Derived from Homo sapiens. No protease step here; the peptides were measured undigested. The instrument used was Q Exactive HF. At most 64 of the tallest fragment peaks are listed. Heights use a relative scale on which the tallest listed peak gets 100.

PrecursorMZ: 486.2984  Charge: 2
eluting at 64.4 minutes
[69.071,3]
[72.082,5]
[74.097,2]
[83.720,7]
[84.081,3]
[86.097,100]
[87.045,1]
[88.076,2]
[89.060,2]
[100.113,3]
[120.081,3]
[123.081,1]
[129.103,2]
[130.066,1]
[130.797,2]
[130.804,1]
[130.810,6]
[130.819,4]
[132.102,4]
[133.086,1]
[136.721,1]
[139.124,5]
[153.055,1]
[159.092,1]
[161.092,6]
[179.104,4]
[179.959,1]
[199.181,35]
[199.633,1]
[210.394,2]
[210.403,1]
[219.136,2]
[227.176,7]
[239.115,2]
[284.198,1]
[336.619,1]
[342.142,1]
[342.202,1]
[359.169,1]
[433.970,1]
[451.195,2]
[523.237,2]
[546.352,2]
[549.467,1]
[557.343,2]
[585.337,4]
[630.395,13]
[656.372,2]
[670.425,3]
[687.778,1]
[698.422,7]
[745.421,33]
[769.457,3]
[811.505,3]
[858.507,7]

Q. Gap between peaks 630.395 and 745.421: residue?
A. A residue mass of 115.027, that of aspartate (D), matches the observed gap of 115.026.

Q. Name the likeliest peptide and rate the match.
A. ILDSRLIAA [99%]

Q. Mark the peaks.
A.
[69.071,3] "n/a"
[72.082,5] "n/a"
[74.097,2] "n/a"
[83.720,7] "n/a"
[84.081,3] "n/a"
[86.097,100] "L/I immonium"
[87.045,1] "n/a"
[88.076,2] "n/a"
[89.060,2] "n/a"
[100.113,3] "n/a"
[120.081,3] "n/a"
[123.081,1] "n/a"
[129.103,2] "n/a"
[130.066,1] "n/a"
[130.797,2] "n/a"
[130.804,1] "n/a"
[130.810,6] "n/a"
[130.819,4] "n/a"
[132.102,4] "n/a"
[133.086,1] "n/a"
[136.721,1] "n/a"
[139.124,5] "n/a"
[153.055,1] "n/a"
[159.092,1] "n/a"
[161.092,6] "y2"
[179.104,4] "n/a"
[179.959,1] "n/a"
[199.181,35] "a2"
[199.633,1] "n/a"
[210.394,2] "n/a"
[210.403,1] "n/a"
[219.136,2] "n/a"
[227.176,7] "b2"
[239.115,2] "n/a"
[284.198,1] "n/a"
[336.619,1] "n/a"
[342.142,1] "n/a"
[342.202,1] "b3"
[359.169,1] "DSR internal"
[433.970,1] "n/a"
[451.195,2] "n/a"
[523.237,2] "n/a"
[546.352,2] "n/a"
[549.467,1] "n/a"
[557.343,2] "a5"
[585.337,4] "b5"
[630.395,13] "y6"
[656.372,2] "n/a"
[670.425,3] "a6"
[687.778,1] "n/a"
[698.422,7] "b6"
[745.421,33] "y7"
[769.457,3] "n/a"
[811.505,3] "b7"
[858.507,7] "y8"

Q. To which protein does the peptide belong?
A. Chromobox protein homolog 6 (CBX6, O95503), residues 48 to 56.

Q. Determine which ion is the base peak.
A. For m/z 86.097, the assignment is L/I immonium: the immonium ion of leucine or isoleucine.